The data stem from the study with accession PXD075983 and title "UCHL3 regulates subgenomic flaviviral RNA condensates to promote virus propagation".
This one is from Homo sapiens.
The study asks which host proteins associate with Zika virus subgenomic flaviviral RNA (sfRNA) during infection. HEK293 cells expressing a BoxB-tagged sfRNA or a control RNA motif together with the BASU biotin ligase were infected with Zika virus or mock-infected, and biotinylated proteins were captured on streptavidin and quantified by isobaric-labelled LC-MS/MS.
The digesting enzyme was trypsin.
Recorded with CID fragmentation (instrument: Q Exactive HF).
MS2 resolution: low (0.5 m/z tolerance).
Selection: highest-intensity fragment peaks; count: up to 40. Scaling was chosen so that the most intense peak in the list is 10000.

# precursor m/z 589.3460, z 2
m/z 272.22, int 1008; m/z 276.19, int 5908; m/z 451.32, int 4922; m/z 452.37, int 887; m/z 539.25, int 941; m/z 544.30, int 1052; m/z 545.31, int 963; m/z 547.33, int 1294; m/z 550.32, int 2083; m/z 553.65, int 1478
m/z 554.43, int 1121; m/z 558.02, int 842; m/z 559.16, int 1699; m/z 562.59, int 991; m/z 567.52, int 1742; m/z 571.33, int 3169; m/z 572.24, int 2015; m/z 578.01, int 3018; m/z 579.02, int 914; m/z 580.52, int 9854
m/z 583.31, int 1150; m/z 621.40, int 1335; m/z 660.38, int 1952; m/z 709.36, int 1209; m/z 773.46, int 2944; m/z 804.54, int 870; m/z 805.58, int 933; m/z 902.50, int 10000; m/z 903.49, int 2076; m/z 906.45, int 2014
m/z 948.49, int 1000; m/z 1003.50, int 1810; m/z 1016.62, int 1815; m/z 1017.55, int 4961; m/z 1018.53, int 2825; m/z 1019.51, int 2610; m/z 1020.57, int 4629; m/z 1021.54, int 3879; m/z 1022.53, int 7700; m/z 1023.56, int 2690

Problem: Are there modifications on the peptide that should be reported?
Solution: Yes. Mods: a TMTpro tag on the N-terminus.

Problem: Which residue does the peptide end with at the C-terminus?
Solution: The residue is arginine (R).

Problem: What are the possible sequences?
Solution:
#1 [TMTpro]-NQLLETR	95%

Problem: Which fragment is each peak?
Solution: 276.19 is y2, 547.33 is b2, 660.38 is b3, 773.46 is b4, 902.50 is b5, 1003.50 is b6, 580.52 is precursor-H2O++, 903.49 is b5 isotope

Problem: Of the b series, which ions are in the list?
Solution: b2, b3, b4, b5 and b6.